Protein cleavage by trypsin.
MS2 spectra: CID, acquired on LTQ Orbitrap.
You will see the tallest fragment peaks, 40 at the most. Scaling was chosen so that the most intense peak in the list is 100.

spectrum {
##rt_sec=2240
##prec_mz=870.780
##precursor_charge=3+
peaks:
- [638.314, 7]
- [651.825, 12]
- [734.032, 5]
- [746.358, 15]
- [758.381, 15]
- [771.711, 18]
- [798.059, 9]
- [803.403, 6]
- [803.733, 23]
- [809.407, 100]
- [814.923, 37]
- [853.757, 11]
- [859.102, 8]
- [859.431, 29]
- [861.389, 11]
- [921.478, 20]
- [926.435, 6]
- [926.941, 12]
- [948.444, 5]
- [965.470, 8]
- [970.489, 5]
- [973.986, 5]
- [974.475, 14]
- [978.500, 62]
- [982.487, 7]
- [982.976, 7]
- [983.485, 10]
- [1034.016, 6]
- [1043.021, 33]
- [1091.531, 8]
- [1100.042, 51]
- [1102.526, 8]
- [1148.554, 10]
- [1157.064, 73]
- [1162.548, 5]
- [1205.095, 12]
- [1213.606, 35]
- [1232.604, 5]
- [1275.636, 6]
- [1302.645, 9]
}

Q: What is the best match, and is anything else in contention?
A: AILNNENNVLNVSIQLDGQYGGHK, very strong, 99%

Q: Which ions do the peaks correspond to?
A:
| m/z | ion |
|---|---|
| 638.314 | b6-NH3 |
| 651.825 | y12++ |
| 746.358 | y7 |
| 758.381 | y14++ |
| 771.711 | y21+++ |
| 809.407 | y22+++ |
| 814.923 | y15++ |
| 861.389 | y8 |
| 921.478 | y17++ |
| 965.470 | b9-NH3 |
| 974.475 | y9 |
| 978.500 | y18++ |
| 982.487 | b9 |
| 1034.016 | y19-H2O++ |
| 1043.021 | y19++ |
| 1091.531 | y20-NH3++ |
| 1100.042 | y20++ |
| 1102.526 | y10 |
| 1148.554 | y21-NH3++ |
| 1157.064 | y21++ |
| 1205.095 | y22-NH3++ |
| 1213.606 | y22++ |
| 1232.604 | b23++ |
| 1302.645 | y12 |